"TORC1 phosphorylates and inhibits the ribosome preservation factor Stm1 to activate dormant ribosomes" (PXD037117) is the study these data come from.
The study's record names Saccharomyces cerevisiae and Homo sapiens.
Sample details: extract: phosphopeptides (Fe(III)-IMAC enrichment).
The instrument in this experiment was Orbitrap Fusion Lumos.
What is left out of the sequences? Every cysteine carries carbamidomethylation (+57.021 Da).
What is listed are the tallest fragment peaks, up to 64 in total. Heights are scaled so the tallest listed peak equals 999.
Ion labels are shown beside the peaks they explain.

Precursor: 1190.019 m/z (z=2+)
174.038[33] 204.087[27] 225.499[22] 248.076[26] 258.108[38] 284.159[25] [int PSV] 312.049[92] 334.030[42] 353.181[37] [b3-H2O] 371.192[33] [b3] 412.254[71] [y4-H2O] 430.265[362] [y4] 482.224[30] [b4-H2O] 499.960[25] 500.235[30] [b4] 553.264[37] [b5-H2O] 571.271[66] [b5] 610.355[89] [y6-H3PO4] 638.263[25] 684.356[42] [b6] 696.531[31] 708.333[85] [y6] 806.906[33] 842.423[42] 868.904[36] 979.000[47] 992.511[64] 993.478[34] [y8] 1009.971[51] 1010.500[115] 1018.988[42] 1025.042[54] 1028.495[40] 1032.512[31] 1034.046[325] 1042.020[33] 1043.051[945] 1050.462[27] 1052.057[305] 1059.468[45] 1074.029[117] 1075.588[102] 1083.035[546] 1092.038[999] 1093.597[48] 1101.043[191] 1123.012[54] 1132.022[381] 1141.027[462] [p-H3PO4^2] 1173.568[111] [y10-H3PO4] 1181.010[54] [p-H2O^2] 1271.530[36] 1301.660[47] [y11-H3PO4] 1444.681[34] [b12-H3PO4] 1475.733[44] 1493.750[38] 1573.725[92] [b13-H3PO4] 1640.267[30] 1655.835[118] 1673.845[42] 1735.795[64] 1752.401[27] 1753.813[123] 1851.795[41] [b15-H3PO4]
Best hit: EIQEALS[Phospho]EKPT[Phospho]REPT[Phospho]PSVK
Reliability: 0.98
Modifications: phosphorylation on S7, phosphorylation on T11 and phosphorylation on T15 | Molecular formula: C92H158N25O42P3 | Explained intensity: 24% | Observed mass: 2378.023 Da